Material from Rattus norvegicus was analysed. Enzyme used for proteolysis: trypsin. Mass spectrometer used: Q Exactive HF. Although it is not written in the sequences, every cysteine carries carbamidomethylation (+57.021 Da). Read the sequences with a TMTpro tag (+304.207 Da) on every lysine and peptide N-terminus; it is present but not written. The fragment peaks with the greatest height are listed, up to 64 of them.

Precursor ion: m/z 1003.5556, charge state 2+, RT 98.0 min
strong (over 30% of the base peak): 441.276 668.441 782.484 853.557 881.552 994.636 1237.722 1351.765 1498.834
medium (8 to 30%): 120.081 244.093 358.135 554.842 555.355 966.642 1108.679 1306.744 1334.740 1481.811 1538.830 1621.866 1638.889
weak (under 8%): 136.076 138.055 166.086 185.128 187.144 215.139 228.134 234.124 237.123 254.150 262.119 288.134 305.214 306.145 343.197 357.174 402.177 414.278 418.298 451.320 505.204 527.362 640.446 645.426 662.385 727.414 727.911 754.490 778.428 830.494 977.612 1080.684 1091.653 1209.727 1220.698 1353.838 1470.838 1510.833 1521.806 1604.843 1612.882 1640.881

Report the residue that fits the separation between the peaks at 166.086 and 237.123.
With a residue mass of 71.037, alanine (A) matches the gap of 71.037.

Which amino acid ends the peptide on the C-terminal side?
F, phenylalanine.

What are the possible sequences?
HLLNVINENFGTLAF (0.99)

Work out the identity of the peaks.
  166.086 y1
  237.123 y2
  555.355 b2
  668.441 b3
  782.484 b4
  881.552 b5
  994.636 b6
  1108.679 b7
  554.842 b7^2
  1237.722 b8
  1351.765 b9
  1498.834 b10
  778.428 b11^2
  977.612 b6-NH3
  1091.653 b7-NH3
  1220.698 b8-NH3
  1334.740 b9-NH3
  1481.811 b10-NH3
  1538.830 b11-NH3
  1638.889 b12-H2O
  414.278 a1
  527.362 a2
  640.446 a3
  754.490 a4
  853.557 a5
  966.642 a6
  1080.684 a7
  1209.727 a8
  1470.838 a10
  185.128 int(LA)
  187.144 int(TL-CO)
  215.139 int(TL)
  228.134 int(LN)
  234.124 int(NF-CO)
  244.093 int(NE)
  262.119 int(NF)
  288.134 int(FGT-H2O)
  306.145 int(FGT)
  343.197 int(GTLA)
  357.174 int(INE)
  358.135 int(NEN)
  505.204 int(NENF)
  120.081 F immonium
  305.214 cleaved tag

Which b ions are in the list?
b2, b3, b4, b5, b6, b7, b8, b9, b10 and b11.